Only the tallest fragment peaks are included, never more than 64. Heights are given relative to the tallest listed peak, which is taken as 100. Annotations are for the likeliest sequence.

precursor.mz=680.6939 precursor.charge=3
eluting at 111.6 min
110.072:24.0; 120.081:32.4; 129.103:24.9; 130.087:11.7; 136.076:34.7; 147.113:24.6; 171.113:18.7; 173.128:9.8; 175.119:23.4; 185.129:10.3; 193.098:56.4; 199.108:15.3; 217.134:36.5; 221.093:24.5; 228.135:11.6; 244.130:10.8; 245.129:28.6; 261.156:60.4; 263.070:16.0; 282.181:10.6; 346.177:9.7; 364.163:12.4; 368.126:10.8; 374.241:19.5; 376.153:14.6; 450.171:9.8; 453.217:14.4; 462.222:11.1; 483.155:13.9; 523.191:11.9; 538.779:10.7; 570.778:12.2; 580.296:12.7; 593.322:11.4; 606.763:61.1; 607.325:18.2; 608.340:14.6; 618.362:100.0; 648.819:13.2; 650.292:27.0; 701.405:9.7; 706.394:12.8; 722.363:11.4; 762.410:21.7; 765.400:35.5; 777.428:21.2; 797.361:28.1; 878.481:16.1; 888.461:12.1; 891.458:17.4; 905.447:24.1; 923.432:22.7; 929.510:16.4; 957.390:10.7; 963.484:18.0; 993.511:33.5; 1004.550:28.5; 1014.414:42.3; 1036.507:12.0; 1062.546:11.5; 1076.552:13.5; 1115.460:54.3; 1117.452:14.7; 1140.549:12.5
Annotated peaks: {"y14-NH3^2": 765.40, "y9": 1004.55, "y1-H2O": 129.10, "y1": 147.11, "imm H": 110.07, "b8": 923.43, "y7": 777.43, "y5": 607.33, "b8-H2O^2": 453.22, "y6": 706.39, "y8-NH3": 888.46, "b9": 1036.51, "y1-NH3": 130.09, "b6": 722.36, "b5": 593.32, "b8^2": 462.22}
Peptide: HAVWVENSIVQAVPEHPK (confidence 0.90)
Modifications: none
Elemental formula: C93H142N26O26
Calculated mass: 2039.0589 Da
Matched intensity: 21%
Cleavages seen: 8 of 17
Observed mass: 2039.060 Da
Apparently also in the isolation window: GYM(+15.99)DLM(+15.99)PFINK [z=2] - b2 221.09, y2 261.16, b3 368.13, y3 374.24, b4 483.16, y5 618.36, y7 878.48, y8 993.51, y9 1140.55

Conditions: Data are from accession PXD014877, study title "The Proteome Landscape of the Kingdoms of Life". Sample conditions: organism: Gallus gallus; fraction: high-pH fraction 7. Protein cleavage by trypsin. Acquisition: HCD on Q Exactive.